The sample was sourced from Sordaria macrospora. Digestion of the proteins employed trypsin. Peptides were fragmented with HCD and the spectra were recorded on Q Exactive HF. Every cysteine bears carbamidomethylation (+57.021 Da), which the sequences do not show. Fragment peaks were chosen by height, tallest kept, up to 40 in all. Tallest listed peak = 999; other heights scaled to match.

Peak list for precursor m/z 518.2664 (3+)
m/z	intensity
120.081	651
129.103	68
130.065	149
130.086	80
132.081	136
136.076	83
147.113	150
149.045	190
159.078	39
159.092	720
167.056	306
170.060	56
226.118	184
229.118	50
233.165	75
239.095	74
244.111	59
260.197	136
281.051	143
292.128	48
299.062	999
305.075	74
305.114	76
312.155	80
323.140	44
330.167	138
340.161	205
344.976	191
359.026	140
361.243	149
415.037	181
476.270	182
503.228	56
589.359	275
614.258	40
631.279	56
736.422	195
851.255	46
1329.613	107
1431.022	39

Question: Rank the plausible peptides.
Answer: NPQYQWFIDTLK
Chance of being right: 99%

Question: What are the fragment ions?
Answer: 120.081: immonium F; 129.103: y1-18; 130.086: y1-17; 136.076: immonium Y; 147.113: y1; 159.092: immonium W; 226.118: int PQ; 229.118: int ID; 260.197: y2; 292.128: int QY; 312.155: int IDT-18; 323.140: b3-17; 330.167: int IDT; 340.161: b3; 361.243: y3; 476.270: y4; 503.228: b4; 589.359: y5; 614.258: b5-17; 631.279: b5; 736.422: y6

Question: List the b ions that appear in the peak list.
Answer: b3, b4 and b5.

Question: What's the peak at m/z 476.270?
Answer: The ion observed at m/z 476.270 is y4. It represents the last 4 residues (DTLK), charge 1+.

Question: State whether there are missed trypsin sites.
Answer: No, none.